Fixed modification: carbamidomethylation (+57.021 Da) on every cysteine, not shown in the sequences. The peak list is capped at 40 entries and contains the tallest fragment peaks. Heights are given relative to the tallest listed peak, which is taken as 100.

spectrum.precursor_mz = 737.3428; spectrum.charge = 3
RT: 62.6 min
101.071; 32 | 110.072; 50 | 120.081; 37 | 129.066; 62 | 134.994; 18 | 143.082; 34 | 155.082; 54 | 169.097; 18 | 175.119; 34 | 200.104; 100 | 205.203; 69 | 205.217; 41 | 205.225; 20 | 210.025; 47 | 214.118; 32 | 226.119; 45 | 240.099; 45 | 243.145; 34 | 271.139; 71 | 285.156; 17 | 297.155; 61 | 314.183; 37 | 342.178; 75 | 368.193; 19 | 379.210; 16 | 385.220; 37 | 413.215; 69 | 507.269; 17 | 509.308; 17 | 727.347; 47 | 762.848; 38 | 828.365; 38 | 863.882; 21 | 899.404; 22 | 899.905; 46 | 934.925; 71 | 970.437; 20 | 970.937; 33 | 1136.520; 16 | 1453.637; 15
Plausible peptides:
#1 GAAAAAAAMASETSGHQGYQGFR | 0.99
Formula: C92H140N30O32S
Calculated mass: 2208.9971 Da
Mass error: +4.3 ppm
From protein: Transcription factor 20 (TCF20, Q9UGU0)
Location: 61-83
Organism: Homo sapiens
Measured neutral mass: 2209.007 Da
Assignments:
175.119 → y1
379.210 → y3
507.269 → y4
727.347 → y6
1136.520 → y10
1453.637 → y13
762.848 → y14++
828.365 → y15++
863.882 → y16++
899.404 → y17++
934.925 → y18++
970.437 → y19++
129.066 → b2
200.104 → b3
271.139 → b4
342.178 → b5
413.215 → b6
101.071 → a2
243.145 → a4
314.183 → a5
385.220 → a6
143.082 → int. AA
214.118 → int. AAA
285.156 → int. AAAA
110.072 → H immonium
120.081 → F immonium
899.905 → y17++ 13C
970.937 → y19++ 13C

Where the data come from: The sample is from Homo sapiens. Sample details: strain: U2OS; material: cells; method: Q Exactive HF. For digestion, trypsin was used. These are HCD spectra.